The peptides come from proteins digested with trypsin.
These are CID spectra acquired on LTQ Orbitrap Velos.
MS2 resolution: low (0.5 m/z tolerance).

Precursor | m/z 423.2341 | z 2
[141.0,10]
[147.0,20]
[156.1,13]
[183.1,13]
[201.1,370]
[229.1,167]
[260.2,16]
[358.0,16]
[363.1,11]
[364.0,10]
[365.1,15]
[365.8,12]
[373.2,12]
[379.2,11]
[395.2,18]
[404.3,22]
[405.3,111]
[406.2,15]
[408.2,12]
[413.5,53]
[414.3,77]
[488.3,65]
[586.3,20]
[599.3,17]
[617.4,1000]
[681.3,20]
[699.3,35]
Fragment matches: y1 (147.0) | y2 (260.2) | y4 (488.3) | y5 (617.4) | b2 (229.1) | b5 (586.3) | b6 (699.3) | a2 (201.1) | prec-H2O++ (414.3)
Proposed sequence: DIEN(+0.98)LIK
Assignment confidence: 99%
Other candidates: nothing close
Mods: deamidation on N4 | Calculated mass: 844.4542 Da | Error: -0.7 ppm | Share of listed intensity explained: 82% | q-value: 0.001 | Precursor neutral mass: 844.454 Da | Order not shown by the fragments: D1-I2, N4-L5